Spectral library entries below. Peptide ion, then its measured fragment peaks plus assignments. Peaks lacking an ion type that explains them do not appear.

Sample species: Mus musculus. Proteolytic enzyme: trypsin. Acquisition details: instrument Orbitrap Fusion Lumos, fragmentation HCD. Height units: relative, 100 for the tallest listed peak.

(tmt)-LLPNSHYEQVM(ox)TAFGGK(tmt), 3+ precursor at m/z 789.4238
- 136.076|12 [Imm-Y]
- 230.170|49 [whole tag]
- 315.259|12 [a1+]
- 343.254|37 [b1+]
- 376.276|17 [y1+]
- 428.343|10 [a2+]
- 433.297|22 [y2+]
- 437.261|18 [b6-H2O++]
- 446.266|52 [b6++]
- 456.339|71 [b2+]
- 490.319|65 [y3+]
- 527.798|27 [b7++]
- 592.319|53 [b8++]
- 637.387|71 [y4+]
- 656.348|45 [b9++]
- 656.850|50 [b9++ 13C]
- 667.434|37 [b4+]
- 705.882|9 [b10++]
- 706.384|11 [b10++ 13C]
- 708.424|48 [y5+]
- 726.471|23 [a5+]
- 736.455|23 [b5-H2O+]
- 754.466|100 [b5+]
- 809.471|42 [y6+]
- 863.529|15 [a6+]
- 874.502|8 [b6-NH3+]
- 891.524|29 [b6+]
- 892.512|66 [y7-CH4SO+]
- 991.576|22 [y8-CH4SO+]
- 1055.585|9 [y8+]
- 1183.629|11 [b8+]
- 1248.676|9 [y10-CH4SO+]
Est. probability: 0.99

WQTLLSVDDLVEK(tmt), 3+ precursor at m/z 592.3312
- 159.092|12 [Imm-W]
- 159.113|6 [int SV-CO]
- 183.113|3 [int LS-H2O]
- 187.108|4 [int SV]
- 187.144|3 [int TL-CO]
- 201.124|6 [int LS]
- 215.139|4 [int TL]
- 229.118|5 [int DL]
- 230.114|3 [int QT]
- 230.170|11 [whole tag]
- 298.119|6 [b2-NH3+]
- 302.135|3 [int SVD]
- 315.145|12 [b2+]
- 328.223|3 [int TLL]
- 330.130|3 [int VDD]
- 376.276|40 [y1+]
- 398.183|7 [b3-H2O+]
- 416.193|7 [b3+]
- 417.162|4 [int SVDD]
- 487.308|11 [y2-H2O+]
- 505.319|100 [y2+]
- 511.267|6 [b4-H2O+]
- 529.277|4 [b4+]
- 604.387|41 [y3+]
- 614.367|3 [a5+]
- 624.350|2 [b5-H2O+]
- 642.361|4 [b5+]
- 711.382|6 [b6-H2O+]
- 717.471|5 [y4+]
- 729.393|3 [b6+]
- 832.497|3 [y5+]
- 947.523|3 [y6+]
- 1058.514|2 [b9+]
Est. probability: 0.99

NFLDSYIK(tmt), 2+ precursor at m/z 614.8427
- 120.081|38 [Imm-F]
- 136.076|9 [Imm-Y]
- 229.118|4 [int LD]
- 230.170|22 [whole tag]
- 233.165|6 [int FL-CO]
- 234.124|100 [a2+]
- 245.092|5 [b2-NH3+]
- 261.160|3 [int FL]
- 262.119|26 [b2+]
- 298.140|4 [int LDS-H2O]
- 316.151|5 [int LDS]
- 357.193|7 [b3-H2O+]
- 358.176|6 [b3-NH3+]
- 375.203|20 [b3+]
- 376.187|4 [int FLD]
- 376.276|82 [y1+]
- 489.360|62 [y2+]
- 652.423|31 [y3+]
- 721.444|3 [y4-H2O+]
- 739.455|56 [y4+]
- 836.471|8 [y5-H2O+]
- 854.482|61 [y5+]
- 949.555|4 [y6-H2O+]
- 967.566|27 [y6+]
Est. probability: 0.99